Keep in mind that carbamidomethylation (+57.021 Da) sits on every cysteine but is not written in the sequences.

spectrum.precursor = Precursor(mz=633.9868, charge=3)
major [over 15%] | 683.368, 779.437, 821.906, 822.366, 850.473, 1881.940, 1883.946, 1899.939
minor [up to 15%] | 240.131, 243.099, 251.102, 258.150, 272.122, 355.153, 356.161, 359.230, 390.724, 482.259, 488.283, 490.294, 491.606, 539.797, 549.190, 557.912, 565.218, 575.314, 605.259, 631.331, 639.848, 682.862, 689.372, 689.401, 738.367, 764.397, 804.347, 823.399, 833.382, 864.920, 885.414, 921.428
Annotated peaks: 240.131 b(2)-H2O, 488.283 y(4), 539.797 y(9) 2+, 575.314 y(10) 2+, 605.259 b(5)-H2O, 682.862 y(12) 2+, 683.368 y(12) 2+ 13C, 764.397 y(13) 2+, 779.437 y(6), 804.347 b(7)-H2O, 821.906 y(14) 2+, 822.366 b(7), 850.473 y(7), 921.428 b(8), 1899.939 precursor
Proposed sequence: EKDYSQAVEAYKEALR
Confidence in the match: secure, 99%
Precursor error: +0.6 ppm | Explained intensity: 52% | Bonds covered: 9 of 15 | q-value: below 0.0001 | Protein match: Tetratricopeptide repeat-containing protein (SAMN05444388_10994, A0A1M5S280) | Location: 105-120 | Protein's organism: Flavobacterium johnsoniae | Precursor neutral mass: 1898.939 Da | Stretches of unproven order: E1-K2, S5-Q6, Y11-K12, E13-R16

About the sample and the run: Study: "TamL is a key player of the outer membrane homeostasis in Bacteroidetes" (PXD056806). Sample: Flavobacterium johnsoniae. Sample conditions: medium: CYE medium. The digesting enzyme was trypsin. Acquisition was done on timsTOF Pro.